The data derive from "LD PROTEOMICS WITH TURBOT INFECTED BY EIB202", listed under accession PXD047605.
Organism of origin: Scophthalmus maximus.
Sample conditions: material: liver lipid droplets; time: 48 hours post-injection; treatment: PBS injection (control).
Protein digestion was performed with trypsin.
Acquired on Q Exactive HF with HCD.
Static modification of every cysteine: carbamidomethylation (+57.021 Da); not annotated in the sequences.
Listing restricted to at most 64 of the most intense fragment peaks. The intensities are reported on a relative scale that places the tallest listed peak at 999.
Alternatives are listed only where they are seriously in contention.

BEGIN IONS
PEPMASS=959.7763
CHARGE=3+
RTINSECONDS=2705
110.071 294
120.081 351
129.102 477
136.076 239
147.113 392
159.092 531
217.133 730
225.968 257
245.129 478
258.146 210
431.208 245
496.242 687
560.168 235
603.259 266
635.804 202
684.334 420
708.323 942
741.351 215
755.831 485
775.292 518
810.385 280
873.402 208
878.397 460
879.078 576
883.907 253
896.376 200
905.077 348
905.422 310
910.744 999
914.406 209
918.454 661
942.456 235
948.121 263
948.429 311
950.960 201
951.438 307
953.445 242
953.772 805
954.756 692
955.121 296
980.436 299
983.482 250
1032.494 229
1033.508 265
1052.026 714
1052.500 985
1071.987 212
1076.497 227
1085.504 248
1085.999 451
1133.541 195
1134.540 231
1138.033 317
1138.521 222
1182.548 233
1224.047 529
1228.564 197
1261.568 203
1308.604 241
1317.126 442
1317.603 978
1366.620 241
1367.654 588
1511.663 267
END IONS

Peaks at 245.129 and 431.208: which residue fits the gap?
The step is 186.079; tryptophan (W) has residue mass 186.079 and matches it.

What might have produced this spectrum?
* FPWGDGNHSLFHN[Deamidated]PHTNPLPDGYEK	0.90

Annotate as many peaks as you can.
  147.113 y1
  496.242 y4
  708.323 y6
  918.454 y8
  1032.494 y9
  1133.541 y10
  635.804 y11^2
  1367.654 y12
  684.334 y12^2
  810.385 y14^2
  883.907 y15^2
  1052.500 y18^2
  1138.033 y20^2
  1224.047 y22^2
  878.397 y23^3
  245.129 b2
  431.208 b3
  603.259 b5
  755.831 b13^2
  980.436 b17^2
  1085.504 b19^2
  129.102 y1-H2O
  258.146 y2-H2O
  1308.604 y23-NH3^2
  914.406 b16-H2O^2
  1076.497 b19-H2O^2
  1182.548 b21-H2O^2
  217.133 a2
  953.772 parent-H2O^3
  110.071 Imm-H
  120.081 Imm-F
  136.076 Imm-Y
  159.092 Imm-W
  1085.999 b19^2 13C
  1134.540 y10 13C